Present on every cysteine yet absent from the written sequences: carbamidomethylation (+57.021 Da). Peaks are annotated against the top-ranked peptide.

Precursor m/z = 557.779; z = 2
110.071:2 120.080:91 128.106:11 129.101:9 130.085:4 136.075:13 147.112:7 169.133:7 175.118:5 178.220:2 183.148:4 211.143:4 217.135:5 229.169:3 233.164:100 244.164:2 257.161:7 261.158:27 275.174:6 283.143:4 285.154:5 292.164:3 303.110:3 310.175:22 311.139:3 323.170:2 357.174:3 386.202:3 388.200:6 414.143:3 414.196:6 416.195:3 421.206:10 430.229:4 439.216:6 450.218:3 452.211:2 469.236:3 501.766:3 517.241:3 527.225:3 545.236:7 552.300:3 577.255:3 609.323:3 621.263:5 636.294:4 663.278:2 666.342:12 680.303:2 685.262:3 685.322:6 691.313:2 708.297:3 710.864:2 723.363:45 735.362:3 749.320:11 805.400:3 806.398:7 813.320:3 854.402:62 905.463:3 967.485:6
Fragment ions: 120.080 is imm. F | 129.101 is y1-18 | 130.085 is y1-17 | 136.075 is imm. Y | 147.112 is y1 | 233.164 is a2 | 261.158 is b2 | 285.154 is int. GGGL | 292.164 is y2-18 | 303.110 is int. MGGG | 310.175 is y2 | 357.174 is int. GGLE | 421.206 is y3-18 | 439.216 is y3 | 552.300 is y4 | 609.323 is y5 | 666.342 is y6 | 723.363 is y7 | 854.402 is y8 | 967.485 is y9
Interpretation: FLMGGGLEYK (almost certain)
PTMs: none
Calculated mass: 1113.5529 Da
Matched intensity: 71%
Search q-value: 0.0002
Species: Flavobacterium johnsoniae

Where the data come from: Derived from Flavobacterium johnsoniae UW101. Recorded for this sample: strain: UW101; material: soluble fraction; extract: SDS-PAGE gel bands, trypsin digest. The proteins were cleaved with trypsin. Instrument used: Orbitrap Fusion Lumos.